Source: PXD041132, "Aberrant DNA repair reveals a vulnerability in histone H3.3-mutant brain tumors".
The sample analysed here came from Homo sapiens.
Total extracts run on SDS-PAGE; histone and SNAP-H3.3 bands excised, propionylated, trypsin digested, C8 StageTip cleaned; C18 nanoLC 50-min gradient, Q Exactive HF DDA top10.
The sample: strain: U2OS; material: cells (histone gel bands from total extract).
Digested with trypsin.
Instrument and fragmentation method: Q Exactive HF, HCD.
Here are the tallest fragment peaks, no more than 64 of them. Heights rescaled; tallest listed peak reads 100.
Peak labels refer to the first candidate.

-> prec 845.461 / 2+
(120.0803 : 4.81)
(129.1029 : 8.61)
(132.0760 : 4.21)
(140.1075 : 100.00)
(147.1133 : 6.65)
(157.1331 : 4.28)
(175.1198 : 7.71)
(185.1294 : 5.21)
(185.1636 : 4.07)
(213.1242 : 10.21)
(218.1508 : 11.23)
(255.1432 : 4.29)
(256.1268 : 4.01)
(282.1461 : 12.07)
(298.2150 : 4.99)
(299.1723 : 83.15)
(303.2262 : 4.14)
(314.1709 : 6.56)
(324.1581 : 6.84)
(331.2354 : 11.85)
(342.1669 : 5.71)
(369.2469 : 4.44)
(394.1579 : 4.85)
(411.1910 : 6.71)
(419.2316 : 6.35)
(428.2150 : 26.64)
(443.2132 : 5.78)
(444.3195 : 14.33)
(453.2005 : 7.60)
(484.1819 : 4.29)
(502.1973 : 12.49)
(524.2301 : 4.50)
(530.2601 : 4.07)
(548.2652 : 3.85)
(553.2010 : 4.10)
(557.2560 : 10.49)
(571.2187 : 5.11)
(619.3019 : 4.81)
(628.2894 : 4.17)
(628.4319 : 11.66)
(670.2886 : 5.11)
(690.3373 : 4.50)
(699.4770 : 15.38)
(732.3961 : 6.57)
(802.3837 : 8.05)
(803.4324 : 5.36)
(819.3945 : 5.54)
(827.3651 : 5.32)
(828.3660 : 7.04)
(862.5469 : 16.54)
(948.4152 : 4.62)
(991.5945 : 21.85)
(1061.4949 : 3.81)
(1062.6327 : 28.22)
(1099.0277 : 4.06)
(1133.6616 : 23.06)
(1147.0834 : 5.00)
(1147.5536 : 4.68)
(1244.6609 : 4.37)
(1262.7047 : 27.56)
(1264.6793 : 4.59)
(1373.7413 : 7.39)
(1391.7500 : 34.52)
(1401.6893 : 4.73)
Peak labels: {"y1 +K": 147.1133, "y2 +A": 218.1508, "y3 +L": 331.2354, "y4 +L": 444.3195, "y5 +K[+56.0262]": 628.4319, "y6 +A": 699.4770, "y7 +Y": 862.5469, "y8 +E": 991.5945, "y9 +A": 1062.6327, "y10 +A": 1133.6616, "y11 +E": 1262.7047, "y12 +E": 1391.7500, "b2 +NK[+56.0262]": 299.1723, "b3 +E": 428.2150, "b4 +E": 557.2560, "b5 +A": 628.2894, "b7 +AE": 828.3660, "y1-18": 129.1029, "y12-18": 1373.7413, "b2-17": 282.1461, "b3-17": 411.1910, "internal LA-28": 157.1331, "internal LA": 185.1294, "internal K[+56.0262]L": 298.2150, "internal K[+56.0262]E": 314.1709, "internal YAK[+56.0262]": 419.2316, "internal K[+56.0262]EE": 443.2132}
Possible identities: {"NK[+56.0262]EEAAEYAK[+56.0262]LLAK": "90%"}
Mods: propionylation on K2 and propionylation on K10
Formula: C76H124N18O25
Share of listed intensity explained: 59%
Bond coverage: 12 of 13
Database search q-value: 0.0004
Protein: Small ribosomal subunit protein eS6 (RPS6, P62753)
Location: 202-215